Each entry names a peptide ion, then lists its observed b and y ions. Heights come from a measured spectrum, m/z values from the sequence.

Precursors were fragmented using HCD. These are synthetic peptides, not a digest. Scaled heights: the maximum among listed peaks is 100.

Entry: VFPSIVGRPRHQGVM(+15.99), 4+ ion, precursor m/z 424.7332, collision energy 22
1. 166.053=3 y1+
2. 247.144=8 b2+
3. 265.122=1 y2+
4. 322.143=1 y3+
5. 422.568=1 y11+++
6. 450.202=1 y4+
7. 451.579=1 y12+++
8. 483.930=100 y13+++
9. 527.272=2 y9++
10. 532.952=5 y14+++
11. 576.806=4 y10++
12. 633.348=6 y11++
13. 643.381=2 b6+
14. 676.864=12 y12++
15. 716.402=1 b13++
16. 725.391=1 y13++

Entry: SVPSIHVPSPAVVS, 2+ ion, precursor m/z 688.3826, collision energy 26
1. 187.108=40 b2+
2. 205.118=43 y2+
3. 536.793=87 b11++
4. 586.327=100 b12++
5. 595.332=62 y12++
6. 635.861=14 b13++
7. 656.361=20 y7+
8. 720.404=18 b7+
9. 904.489=15 b9+
10. 1072.579=38 b11+
11. 1171.647=87 b12+
12. 1189.658=28 y12+

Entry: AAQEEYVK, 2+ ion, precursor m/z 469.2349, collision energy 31
1. 136.074=25 imm(Y)
2. 143.081=77 b2+
3. 147.113=55 y1+
4. 246.181=41 y2+
5. 271.140=8 b3+
6. 398.198=15 y6++
7. 400.183=3 b4+
8. 409.245=37 y3+
9. 433.716=7 y7++
10. 529.225=2 b5+
11. 538.287=39 y4+
12. 667.330=100 y5+
13. 692.289=1 b6+
14. 795.388=84 y6+
15. 866.425=27 y7+

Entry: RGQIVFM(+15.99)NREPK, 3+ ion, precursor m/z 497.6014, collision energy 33
1. 147.113=17 y1+
2. 171.598=2 b3++
3. 228.140=2 b4++
4. 244.166=84 y2+
5. 277.674=10 b5++
6. 322.180=2 y5++
7. 342.188=48 b3+
8. 351.208=2 b6++
9. 373.208=2 y3+
10. 395.697=2 y6++
11. 455.272=100 b4+
12. 469.232=7 y7++
13. 518.766=2 y8++
14. 529.309=4 y4+
15. 554.341=51 b5+
16. 559.798=20 b9++
17. 624.319=82 b10++
18. 643.352=16 y5+
19. 667.848=1 y11++
20. 672.846=5 b11++
21. 701.409=14 b6+
22. 790.388=11 y6+
23. 848.445=1 b7+
24. 937.456=15 y7+
25. 1036.524=2 y8+

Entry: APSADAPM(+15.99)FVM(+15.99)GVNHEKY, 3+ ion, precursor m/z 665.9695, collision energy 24
1. 169.097=42 b2+
2. 182.081=9 y1+
3. 256.129=19 b3+
4. 288.642=2 y4++
5. 310.176=14 y2+
6. 327.166=11 b4+
7. 345.664=2 y5++
8. 395.198=2 y6++
9. 423.709=4 y7++
10. 439.219=7 y3+
11. 442.193=19 b5+
12. 497.227=11 y8++
13. 513.230=18 b6+
14. 546.761=7 y9++
15. 576.278=8 y4+
16. 610.283=5 b7+
17. 620.295=9 y10++
18. 690.321=13 y5+
19. 693.813=2 y11++
20. 742.339=74 y12++
21. 757.319=22 b8+
22. 777.858=34 y13++
23. 779.345=3 b15++
24. 789.389=3 y6+
25. 835.371=34 y14++
26. 843.866=5 b16++
27. 846.410=20 y7+
28. 870.890=26 y15++
29. 904.387=17 b9+
30. 907.914=4 b17++
31. 914.406=100 y16++
32. 962.932=9 y17++
33. 993.446=34 y8+
34. 1003.455=5 b10+
35. 1092.514=7 y9+
36. 1150.491=1 b11+
37. 1239.583=5 y10+
38. 1386.618=1 y11+
39. 1420.624=1 b14+
40. 1483.671=3 y12+

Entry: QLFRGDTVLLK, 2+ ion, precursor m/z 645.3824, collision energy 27
1. 147.113=55 y1+
2. 242.150=4 b2+
3. 260.197=51 y2+
4. 373.281=17 y3+
5. 459.246=23 b8++
6. 515.788=20 b9++
7. 572.330=6 b10++
8. 573.397=14 y5+
9. 717.368=23 b6+
10. 818.416=12 b7+
11. 917.484=54 b8+
12. 1030.568=100 b9+
13. 1143.652=63 b10+

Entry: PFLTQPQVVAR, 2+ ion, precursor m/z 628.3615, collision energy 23
1. 175.119=3 y1+
2. 245.128=43 b2+
3. 246.156=4 y2+
4. 335.206=1 y6++
5. 345.224=5 y3+
6. 358.213=32 b3+
7. 399.235=1 y7++
8. 444.293=2 y4+
9. 449.759=1 y8++
10. 459.260=14 b4+
11. 506.301=5 y9++
12. 572.352=2 y5+
13. 579.835=6 y10++
14. 587.319=37 b5+
15. 669.404=100 y6+
16. 684.372=1 b6+
17. 797.463=21 y7+
18. 812.430=1 b7+
19. 898.510=37 y8+
20. 911.499=2 b8+
21. 1010.567=2 b9+
22. 1011.595=29 y9+
23. 1081.604=1 b10+
24. 1158.663=4 y10+

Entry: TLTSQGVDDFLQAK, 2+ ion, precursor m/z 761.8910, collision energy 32
1. 147.113=11 y1+
2. 215.139=88 b2+
3. 218.150=23 y2+
4. 316.187=22 b3+
5. 346.208=30 y3+
6. 403.219=2 b4+
7. 459.293=28 y4+
8. 531.277=1 b5+
9. 560.785=4 y10++
10. 588.299=2 b6+
11. 604.301=2 y11++
12. 606.361=32 y5+
13. 687.367=1 b7+
14. 721.388=24 y6+
15. 836.415=53 y7+
16. 935.483=20 y8+
17. 992.505=100 y9+
18. 1120.563=12 y10+
19. 1207.595=39 y11+
20. 1308.643=40 y12+

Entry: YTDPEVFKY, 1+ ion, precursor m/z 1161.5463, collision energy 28
1. 265.118=1 b2+
2. 310.176=13 y2+
3. 380.145=8 b3+
4. 457.245=19 y3+
5. 477.198=2 b4+
6. 556.313=12 y4+
7. 606.241=25 b5+
8. 685.356=1 y5+
9. 705.309=50 b6+
10. 782.408=100 y6+
11. 852.377=32 b7+
12. 897.435=7 y7+
13. 980.472=8 b8+
14. 998.483=5 y8+

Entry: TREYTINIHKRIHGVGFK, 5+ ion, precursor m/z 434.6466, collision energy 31
1. 147.113=60 y1+
2. 194.103=3 b3++
3. 254.150=3 y5++
4. 258.156=25 b2+
5. 294.181=11 y2+
6. 322.679=4 y6++
7. 326.158=12 b5++
8. 351.203=25 y3+
9. 387.199=78 b3+
10. 393.568=27 y10+++
11. 431.263=33 y11+++
12. 450.271=9 y4+
13. 457.272=12 y8++
14. 469.277=100 y12+++
15. 506.972=69 y13+++
16. 509.291=2 b12+++
17. 521.319=42 y9++
18. 540.655=34 y14+++
19. 550.262=58 b4+
20. 589.849=81 y10++
21. 626.015=5 b16+++
22. 644.352=8 y6+
23. 646.391=23 y11++
24. 651.310=40 b5+
25. 703.412=65 y12++
26. 757.436=3 y7+
27. 759.954=6 y13++
28. 913.537=3 y8+
29. 1041.632=4 y9+